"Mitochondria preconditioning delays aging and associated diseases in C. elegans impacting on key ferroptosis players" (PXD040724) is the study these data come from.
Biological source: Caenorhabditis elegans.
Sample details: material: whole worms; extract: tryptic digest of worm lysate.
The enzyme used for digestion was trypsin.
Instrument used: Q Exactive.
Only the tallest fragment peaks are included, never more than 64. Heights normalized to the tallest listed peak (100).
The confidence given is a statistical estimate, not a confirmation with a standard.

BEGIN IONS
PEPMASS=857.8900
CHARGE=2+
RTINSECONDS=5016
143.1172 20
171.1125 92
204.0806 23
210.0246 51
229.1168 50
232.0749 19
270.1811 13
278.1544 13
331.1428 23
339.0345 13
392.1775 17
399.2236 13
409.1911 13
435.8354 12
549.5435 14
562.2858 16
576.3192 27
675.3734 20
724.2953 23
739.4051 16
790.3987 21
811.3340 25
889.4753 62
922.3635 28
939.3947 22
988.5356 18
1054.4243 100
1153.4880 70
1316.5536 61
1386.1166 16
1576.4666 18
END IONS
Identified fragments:
- 278.1544: y2+ +MK
- 409.1911: y3+ +M
- 724.2953: y6+ +GEE
- 811.3340: y7+ +S
- 939.3947: y8+ +Q
- 1054.4243: y9+ +D
- 1153.4880: y10+ +V
- 1316.5536: y11+ +Y
- 171.1125: b2+ +VA
- 270.1811: b3+ +V
- 399.2236: b4+ +E
- 562.2858: b5+ +Y
- 922.3635: y8-NH3+
- 143.1172: a2+
- 229.1168: internal VE
Proposed sequence: VAVEYVDQSGEEMMK
ID confidence: very strong
Not ruled out: none close
Modified residues: none
Monoisotopic mass: 1713.7590 Da
Error: +3.8 ppm
Cleavages seen: 10 of 14
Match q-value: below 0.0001
Taxon: Caenorhabditis elegans